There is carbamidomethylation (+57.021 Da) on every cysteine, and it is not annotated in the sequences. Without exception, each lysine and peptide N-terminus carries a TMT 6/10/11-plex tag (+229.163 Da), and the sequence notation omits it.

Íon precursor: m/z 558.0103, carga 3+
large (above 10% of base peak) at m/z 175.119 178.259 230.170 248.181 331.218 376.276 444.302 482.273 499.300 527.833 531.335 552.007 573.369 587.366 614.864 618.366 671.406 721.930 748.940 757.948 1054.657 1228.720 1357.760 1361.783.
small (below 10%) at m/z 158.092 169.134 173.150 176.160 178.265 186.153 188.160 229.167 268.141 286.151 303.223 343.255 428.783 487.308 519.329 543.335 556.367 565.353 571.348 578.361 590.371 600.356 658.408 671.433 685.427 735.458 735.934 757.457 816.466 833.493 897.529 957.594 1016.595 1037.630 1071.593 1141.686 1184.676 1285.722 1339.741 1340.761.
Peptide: TLSSPTKPVQR
Assignment confidence: 0.99
Monoisotopic mass: 1671.0085 Da | Intensity explained: 54% | Bonds covered: 8 of 10 | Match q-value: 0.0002 | Organism: Cricetulus griseus | Precursor neutral mass: 1671.009 Da | Order taken from the database: P5-T6, P8-V9
Fragment assignments: 175.12 y1 +R; 499.30 y4 +PVQ; 428.78 y5 2+ +K; 1054.66 y7 +PT; 527.83 y7 2+; 1141.69 y8 +S; 571.35 y8 2+; 1228.72 y9 +S; 614.86 y9 2+; 671.41 y10 2+ +L; 331.22 b1 +T; 444.30 b2 +L; 531.34 b3 +S; 618.37 b4 +S; 816.47 b6 +PT; 587.37 b7 2+ +K; 685.43 b9 2+ +PV; 158.09 y1-NH3; 286.15 y2-NH3; 482.27 y4-NH3; 1037.63 y7-NH3; 600.36 b4-H2O; 578.36 b7-H2O 2+; 303.22 a1; 590.37 a4; 552.01 p-H2O 3+; 556.37 PTK internal; 230.17 cleaved tag

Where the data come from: The sample was obtained from Cricetulus griseus. The sample: tmt channels: CHO-K1-IgG cells, CHL-YN-IgG cells, lung tissue (triplicates); fraction: 12. The digestion used trypsin. How were the spectra acquired? On Orbitrap Fusion Lumos, using HCD.